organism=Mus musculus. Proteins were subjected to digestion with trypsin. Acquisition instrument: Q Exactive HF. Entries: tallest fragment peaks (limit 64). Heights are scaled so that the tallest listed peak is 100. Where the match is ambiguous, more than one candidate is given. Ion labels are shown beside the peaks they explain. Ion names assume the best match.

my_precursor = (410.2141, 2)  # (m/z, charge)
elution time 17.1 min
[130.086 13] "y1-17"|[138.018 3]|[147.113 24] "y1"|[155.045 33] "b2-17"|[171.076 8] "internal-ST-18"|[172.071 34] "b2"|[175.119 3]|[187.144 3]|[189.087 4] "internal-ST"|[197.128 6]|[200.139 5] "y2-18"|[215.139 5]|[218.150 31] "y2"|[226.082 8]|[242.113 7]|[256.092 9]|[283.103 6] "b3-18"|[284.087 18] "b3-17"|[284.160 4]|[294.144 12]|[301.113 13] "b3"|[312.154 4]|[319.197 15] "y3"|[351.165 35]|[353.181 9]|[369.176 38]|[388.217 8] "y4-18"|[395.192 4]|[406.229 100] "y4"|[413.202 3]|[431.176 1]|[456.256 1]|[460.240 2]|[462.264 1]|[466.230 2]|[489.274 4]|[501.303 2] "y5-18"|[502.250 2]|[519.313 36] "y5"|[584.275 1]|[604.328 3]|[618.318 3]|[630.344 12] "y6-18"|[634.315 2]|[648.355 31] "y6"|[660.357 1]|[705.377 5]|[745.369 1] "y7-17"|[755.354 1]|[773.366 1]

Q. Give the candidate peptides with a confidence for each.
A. GNEISTAK (99%)

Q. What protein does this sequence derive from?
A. Structural maintenance of chromosomes flexible hinge domain-containing protein 1 (Smchd1, Q6P5D8), residues 359 to 366.

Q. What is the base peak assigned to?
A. The ion observed at m/z 406.229 is y4. It represents the last 4 residues (STAK), charge 1+.

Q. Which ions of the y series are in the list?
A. y1, y2, y3, y4, y5 and y6.

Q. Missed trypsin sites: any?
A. It has none.